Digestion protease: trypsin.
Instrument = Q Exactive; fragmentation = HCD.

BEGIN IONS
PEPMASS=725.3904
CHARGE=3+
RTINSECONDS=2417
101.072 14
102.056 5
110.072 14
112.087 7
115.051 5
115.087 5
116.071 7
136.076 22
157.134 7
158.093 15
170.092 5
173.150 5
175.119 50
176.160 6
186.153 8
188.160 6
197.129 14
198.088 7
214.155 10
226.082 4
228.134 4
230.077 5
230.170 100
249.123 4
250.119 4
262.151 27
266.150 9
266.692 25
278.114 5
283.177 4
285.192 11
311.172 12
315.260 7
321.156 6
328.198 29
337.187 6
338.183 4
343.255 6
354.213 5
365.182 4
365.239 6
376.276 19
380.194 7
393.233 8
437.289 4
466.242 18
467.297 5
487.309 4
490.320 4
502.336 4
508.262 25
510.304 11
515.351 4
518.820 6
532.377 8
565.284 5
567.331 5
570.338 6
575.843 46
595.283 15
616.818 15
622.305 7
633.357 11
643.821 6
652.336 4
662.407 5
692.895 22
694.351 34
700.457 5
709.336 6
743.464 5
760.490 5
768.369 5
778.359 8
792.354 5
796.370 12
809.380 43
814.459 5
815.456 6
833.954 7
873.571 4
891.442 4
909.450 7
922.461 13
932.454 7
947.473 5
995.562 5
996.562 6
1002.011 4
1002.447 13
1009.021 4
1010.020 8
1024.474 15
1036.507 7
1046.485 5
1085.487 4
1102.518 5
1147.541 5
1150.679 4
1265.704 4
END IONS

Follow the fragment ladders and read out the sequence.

Precursor neutral mass is 2173.149 Da (m/z 725.3904, charge state 3+).

Beginning at water plus a proton (19.018), read the y ions from the C-terminus:
y1 175.119: +156.101 = R
y2 532.377: +357.258 = K(+229.16)
y4 760.490: +228.113 = possibly D + L/I, or E + V, or M + P (order not shown)
y5 873.571: +113.081 = L/I
y7 1150.679: +277.108 = possibly N + Y (order not shown)
y8 1265.704: +115.025 = a gap consistent with D
MH+ - last y ion: 908.45 = a gap (residues unknown)

Start at 1.007 (a proton) and follow the b series from the N-terminus:
b1 393.233: +392.226 = Y with the terminal +229.16
b2 508.262: +115.029 = D
b3 565.284: +57.022 = G
b4 622.305: +57.021 = G
b5 709.336: +87.031 = S
b6 796.370: +87.034 = S
b7 909.450: +113.080 = L/I
b8 1024.474: +115.024 = a gap consistent with D

These singly charged ions give only part of the sequence: (+229.16)-YDGGSSL<gap 115.024><gap 277.108>L<gap 228.113>K(+229.16)R. L is written for L/I.

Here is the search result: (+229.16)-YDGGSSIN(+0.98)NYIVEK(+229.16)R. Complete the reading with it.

115.024 Da is N(+0.98), whose residues add up to 115.027.
277.108 Da is NY, whose residues add up to 277.106.
228.113 Da is VE, whose residues add up to 228.111.
Total: 2173.142 Da calculated, 2173.149 Da from the precursor.

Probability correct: 99%
Marked peaks: E immonium = 102.06, R-NH3 immonium = 112.09, Y immonium = 136.08, y1-NH3 = 158.09, y1 = 175.12, internal-DGG = 230.08, whole tag = 230.17, y2^2+ = 266.69, a1 = 365.24, b1 = 393.23, y5^2+ = 437.29, b2 = 508.26, y6-NH3^2+ = 510.30, y2-NH3 = 515.35, y6^2+ = 518.82, y2 = 532.38, b3 = 565.28, y7-NH3^2+ = 567.33, y7^2+ = 575.84, b4 = 622.31, y8^2+ = 633.36, b5 = 709.34, y4-NH3 = 743.46, y4 = 760.49, a6 = 768.37, b6-H2O = 778.36, b6 = 796.37, y13^2+ = 833.95, y5 = 873.57, b7-H2O = 891.44, b7 = 909.45, b8 = 1024.47, y7 = 1150.68, y8 = 1265.70